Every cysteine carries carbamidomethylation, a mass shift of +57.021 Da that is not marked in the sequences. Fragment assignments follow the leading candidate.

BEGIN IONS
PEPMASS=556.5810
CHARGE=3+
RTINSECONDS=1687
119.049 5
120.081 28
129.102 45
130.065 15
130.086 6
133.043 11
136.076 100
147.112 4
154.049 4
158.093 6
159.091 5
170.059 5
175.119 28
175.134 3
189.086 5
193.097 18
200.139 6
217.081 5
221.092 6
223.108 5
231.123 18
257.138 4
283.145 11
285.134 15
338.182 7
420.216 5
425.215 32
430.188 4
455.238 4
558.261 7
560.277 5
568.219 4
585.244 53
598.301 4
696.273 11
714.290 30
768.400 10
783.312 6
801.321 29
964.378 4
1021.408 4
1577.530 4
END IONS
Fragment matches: Imm-F = 120.081 | Imm-C(cam) = 133.043 | Imm-Y = 136.076 | y1-NH3+ = 158.093 | y1+ = 175.119 | internal SE-CO = 189.086 | internal YG-CO = 193.097 | b2+ = 200.139 | internal SE = 217.081 | internal YG = 221.092 | internal HF-CO = 257.138 | internal HF = 285.134 | y2+ = 338.182 | y3+ = 425.215 | y4-NH3+ = 568.219 | y4+ = 585.244 | y5-H2O+ = 696.273 | y5+ = 714.290 | y6-H2O+ = 783.312 | y6+ = 801.321 | y7+ = 964.378 | y8+ = 1021.408
Candidate: AKHFYGYSECSYR (95%)
Modified residues: only the fixed ones
Cleavages seen: 9 of 12
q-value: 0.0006
Source protein: Uncharacterized protein (DPMN_001921, A0A9D4RQR9)
Position in protein: 20-32
Protein's organism: Dreissena polymorpha
Measured neutral mass: 1666.721 Da
Peptide ends: one end was not made by the enzyme
Order taken from the database: A1-K2, H3-Y5

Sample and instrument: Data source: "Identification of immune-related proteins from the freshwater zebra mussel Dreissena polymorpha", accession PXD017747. The sample under study is from Dreissena polymorpha. enzyme=trypsin. Instrument | Q Exactive HF.